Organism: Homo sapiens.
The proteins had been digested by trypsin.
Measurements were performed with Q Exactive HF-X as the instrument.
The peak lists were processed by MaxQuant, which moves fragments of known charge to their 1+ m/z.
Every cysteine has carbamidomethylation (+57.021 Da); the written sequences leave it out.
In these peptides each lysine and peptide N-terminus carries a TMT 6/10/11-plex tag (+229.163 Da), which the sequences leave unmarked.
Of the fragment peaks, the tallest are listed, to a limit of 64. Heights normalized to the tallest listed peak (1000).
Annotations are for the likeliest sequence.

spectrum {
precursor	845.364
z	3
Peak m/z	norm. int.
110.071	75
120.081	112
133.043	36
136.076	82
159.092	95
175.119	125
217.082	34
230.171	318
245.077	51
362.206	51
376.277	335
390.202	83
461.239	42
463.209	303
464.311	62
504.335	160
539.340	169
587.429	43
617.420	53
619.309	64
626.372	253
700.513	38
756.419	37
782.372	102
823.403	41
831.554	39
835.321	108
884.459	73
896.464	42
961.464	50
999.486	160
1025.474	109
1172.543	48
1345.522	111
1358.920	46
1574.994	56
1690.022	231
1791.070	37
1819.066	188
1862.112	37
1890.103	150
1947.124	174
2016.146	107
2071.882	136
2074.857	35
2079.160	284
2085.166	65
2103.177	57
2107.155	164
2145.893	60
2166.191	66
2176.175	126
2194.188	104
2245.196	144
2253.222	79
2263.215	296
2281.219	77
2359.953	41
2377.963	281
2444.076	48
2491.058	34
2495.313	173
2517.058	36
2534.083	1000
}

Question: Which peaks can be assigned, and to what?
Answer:
120.081 → Imm-F
133.043 → Imm-C(cam)
136.076 → Imm-Y
159.092 → Imm-W
175.119 → y1
230.171 → cleaved tag
362.206 → a1
390.202 → b1
461.239 → b2
463.209 → y4
619.309 → b4
782.372 → b5
835.321 → y7
1025.474 → b7
1172.543 → b8
1345.522 → y11-NH3
2071.882 → b15
2359.953 → b18
2534.083 → prec

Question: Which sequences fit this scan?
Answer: CATGYWGFPNCRPCDCGAR (high, 99%)

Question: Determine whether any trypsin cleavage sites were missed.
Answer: No.

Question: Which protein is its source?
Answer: Laminin subunit alpha-5 (LAMA5, O15230), residues 1471 to 1489.